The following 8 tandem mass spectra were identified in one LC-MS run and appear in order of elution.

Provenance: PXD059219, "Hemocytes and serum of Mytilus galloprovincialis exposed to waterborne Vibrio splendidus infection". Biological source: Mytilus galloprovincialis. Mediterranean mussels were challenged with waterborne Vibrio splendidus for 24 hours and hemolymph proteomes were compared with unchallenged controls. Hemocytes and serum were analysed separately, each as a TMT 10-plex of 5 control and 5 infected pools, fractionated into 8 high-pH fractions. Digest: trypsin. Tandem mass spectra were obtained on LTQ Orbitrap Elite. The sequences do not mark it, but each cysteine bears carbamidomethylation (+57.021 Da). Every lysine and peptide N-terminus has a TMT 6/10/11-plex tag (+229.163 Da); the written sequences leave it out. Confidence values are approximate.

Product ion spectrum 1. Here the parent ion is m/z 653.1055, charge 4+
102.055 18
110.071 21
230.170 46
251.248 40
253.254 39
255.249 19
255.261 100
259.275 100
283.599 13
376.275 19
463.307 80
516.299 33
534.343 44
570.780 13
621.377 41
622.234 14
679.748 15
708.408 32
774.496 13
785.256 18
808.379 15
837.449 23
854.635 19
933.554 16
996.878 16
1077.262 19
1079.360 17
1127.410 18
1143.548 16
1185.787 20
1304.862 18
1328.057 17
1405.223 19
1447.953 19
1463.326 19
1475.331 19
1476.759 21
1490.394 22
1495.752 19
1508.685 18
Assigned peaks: y1 = 376.275; y2 = 463.307; y3 = 534.343; y4 = 621.377; y5 = 708.408; y6 = 837.449; b3 = 516.299; E immonium = 102.055; H immonium = 110.071; cleaved tag = 230.170
Candidate sequences:
- SAQHGQLRPLPGETAESSASK - 0.90
Theoretical neutral mass: 2608.3975 Da; Measured neutral mass: 2608.393 Da

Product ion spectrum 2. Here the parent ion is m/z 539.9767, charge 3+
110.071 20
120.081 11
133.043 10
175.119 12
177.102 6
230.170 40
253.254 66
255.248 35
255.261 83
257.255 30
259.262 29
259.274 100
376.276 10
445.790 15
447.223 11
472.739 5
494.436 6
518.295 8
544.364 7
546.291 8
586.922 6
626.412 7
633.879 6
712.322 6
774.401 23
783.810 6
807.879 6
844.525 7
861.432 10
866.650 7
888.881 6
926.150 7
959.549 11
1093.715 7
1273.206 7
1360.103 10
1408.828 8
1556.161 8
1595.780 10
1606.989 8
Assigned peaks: y1 = 175.119; y6 = 844.525; y7 = 959.549; b2 = 447.223; b3 = 546.291; b5 = 774.401; b6 = 861.432; a3 = 518.295; C(cam) immonium = 133.043; cleaved tag = 230.170
Candidate sequences:
- GCVLDSAPGKR - 0.90
Theoretical neutral mass: 1616.9074 Da; Measured neutral mass: 1616.908 Da

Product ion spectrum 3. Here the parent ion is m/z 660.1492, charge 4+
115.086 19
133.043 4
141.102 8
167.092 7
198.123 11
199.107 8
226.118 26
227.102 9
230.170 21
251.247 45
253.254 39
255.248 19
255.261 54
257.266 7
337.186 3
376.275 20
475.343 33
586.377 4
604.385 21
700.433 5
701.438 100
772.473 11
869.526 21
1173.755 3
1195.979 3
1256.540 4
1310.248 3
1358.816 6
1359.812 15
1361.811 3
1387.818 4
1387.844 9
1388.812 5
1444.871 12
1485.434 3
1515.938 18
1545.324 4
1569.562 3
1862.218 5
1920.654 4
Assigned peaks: y1 = 376.275; y2 = 475.343; y3 = 604.385; y4 = 701.438; y5 = 772.473; y6 = 869.526; b4 = 1173.755; b6 = 1387.844; b7 = 1444.871; y3-H2O = 586.377; cleaved tag = 230.170
Candidate sequences:
- KKNDVDGVPQPAPEVK - 0.99
Theoretical neutral mass: 2636.5673 Da; Measured neutral mass: 2636.568 Da

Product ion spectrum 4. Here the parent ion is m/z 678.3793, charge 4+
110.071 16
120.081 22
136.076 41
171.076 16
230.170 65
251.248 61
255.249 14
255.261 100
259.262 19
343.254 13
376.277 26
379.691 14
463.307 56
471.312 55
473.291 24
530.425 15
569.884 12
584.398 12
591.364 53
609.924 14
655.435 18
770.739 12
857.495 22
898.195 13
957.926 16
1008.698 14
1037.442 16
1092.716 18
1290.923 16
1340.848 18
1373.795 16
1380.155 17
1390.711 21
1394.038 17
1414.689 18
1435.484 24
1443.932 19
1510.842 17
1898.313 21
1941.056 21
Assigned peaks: y1 = 376.277; y2 = 463.307; y3 = 591.364; b1 = 343.254; b2 = 471.312; b3 = 584.398; b4 = 655.435; b6 = 857.495; Y immonium = 136.076; cleaved tag = 230.170
Candidate sequences:
- LQIASDESYKDPSNIQSK - 0.90
Theoretical neutral mass: 2709.4794 Da; Measured neutral mass: 2709.488 Da

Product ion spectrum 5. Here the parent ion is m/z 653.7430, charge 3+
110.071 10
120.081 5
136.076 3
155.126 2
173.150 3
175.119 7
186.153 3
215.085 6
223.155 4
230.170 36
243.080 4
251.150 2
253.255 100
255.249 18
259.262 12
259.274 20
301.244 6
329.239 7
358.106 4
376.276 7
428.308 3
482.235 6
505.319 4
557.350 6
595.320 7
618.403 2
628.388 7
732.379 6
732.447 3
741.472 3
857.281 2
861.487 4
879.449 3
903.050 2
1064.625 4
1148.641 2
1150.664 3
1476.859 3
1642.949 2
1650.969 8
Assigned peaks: y1 = 376.276; y2 = 505.319; y3 = 618.403; y4 = 732.447; y5 = 861.487; b1 = 329.239; b2 = 428.308; b3 = 557.350; b4 = 628.388; b5 = 741.472; a1 = 301.244; cleaved tag = 230.170
Candidate sequences:
- VVEAIKENIEK - 0.99
Theoretical neutral mass: 1958.2021 Da; Measured neutral mass: 1958.207 Da

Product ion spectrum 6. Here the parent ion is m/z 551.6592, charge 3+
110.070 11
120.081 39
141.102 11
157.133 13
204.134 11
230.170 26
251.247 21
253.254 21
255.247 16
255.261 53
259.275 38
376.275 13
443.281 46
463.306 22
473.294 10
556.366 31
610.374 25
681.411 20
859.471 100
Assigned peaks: y1 = 376.275; y2 = 463.306; y3 = 610.374; y4 = 681.411; b2 = 443.281; b3 = 556.366; b6 = 859.471; F immonium = 120.081; cleaved tag = 230.170
Candidate sequences:
- VNLTSDIAFSK - 0.99
Theoretical neutral mass: 1651.9551 Da; Measured neutral mass: 1651.956 Da

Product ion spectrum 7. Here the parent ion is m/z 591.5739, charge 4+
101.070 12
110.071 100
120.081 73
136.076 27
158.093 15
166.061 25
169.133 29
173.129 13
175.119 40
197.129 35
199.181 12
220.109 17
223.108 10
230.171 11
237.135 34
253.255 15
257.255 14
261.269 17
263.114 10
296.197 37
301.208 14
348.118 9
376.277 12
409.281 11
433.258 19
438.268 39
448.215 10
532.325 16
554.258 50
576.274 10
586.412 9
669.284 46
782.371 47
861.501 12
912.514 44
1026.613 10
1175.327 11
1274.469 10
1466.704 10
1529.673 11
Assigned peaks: y1 = 175.119; y4 = 448.215; y5 = 576.274; b1 = 301.208; b2 = 438.268; b6 = 912.514; y1-NH3 = 158.093; Q immonium = 101.070; H immonium = 110.071; F immonium = 120.081; cleaved tag = 230.171
Candidate sequences:
- AHLVFDIHQIVDGIQESGR - 0.90
Theoretical neutral mass: 2362.2596 Da; Measured neutral mass: 2362.266 Da

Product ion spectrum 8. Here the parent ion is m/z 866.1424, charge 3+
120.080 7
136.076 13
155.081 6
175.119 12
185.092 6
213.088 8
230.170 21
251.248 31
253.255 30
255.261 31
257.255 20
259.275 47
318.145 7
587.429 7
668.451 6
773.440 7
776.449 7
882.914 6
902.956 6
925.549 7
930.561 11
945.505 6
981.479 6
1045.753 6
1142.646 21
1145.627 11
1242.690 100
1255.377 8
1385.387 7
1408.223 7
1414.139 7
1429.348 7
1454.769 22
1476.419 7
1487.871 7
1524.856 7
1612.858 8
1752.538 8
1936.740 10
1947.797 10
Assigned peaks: y1 = 175.119; y7 = 925.549; y9 = 1145.627; y10 = 1242.690; y12 = 1454.769; b1 = 587.429; b4 = 930.561; b6 = 1142.646; PGY internal = 318.145; F immonium = 120.080; Y immonium = 136.076; cleaved tag = 230.170
Candidate sequences:
- KVEDPDPDPGYTLLFYLR - 0.90
Theoretical neutral mass: 2595.3990 Da; Measured neutral mass: 2595.405 Da